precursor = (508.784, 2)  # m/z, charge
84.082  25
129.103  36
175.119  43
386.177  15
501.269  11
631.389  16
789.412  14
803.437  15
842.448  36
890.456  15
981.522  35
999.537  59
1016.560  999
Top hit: GRGDASGLKR
Probability: 0.90
Calculated mass: 1015.5523 Da
Share of listed intensity explained: 87%
Bond coverage: 3 of 9
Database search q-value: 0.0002
Observed mass: 1015.553 Da
Order not shown by the fragments: G1-R2, G3-D4, A5-K9
Peak labels: imm. K-NH3 at 84.08, y(1) at 175.12, b(4) at 386.18, y(6) at 631.39, y(8) at 803.44, b(9) at 842.45, prec at 1016.56

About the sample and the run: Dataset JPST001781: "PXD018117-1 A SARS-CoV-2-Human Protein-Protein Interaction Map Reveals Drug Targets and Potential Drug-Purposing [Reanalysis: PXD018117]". The sample was digested using trypsin. Mass spectrometer: Q Exactive Plus.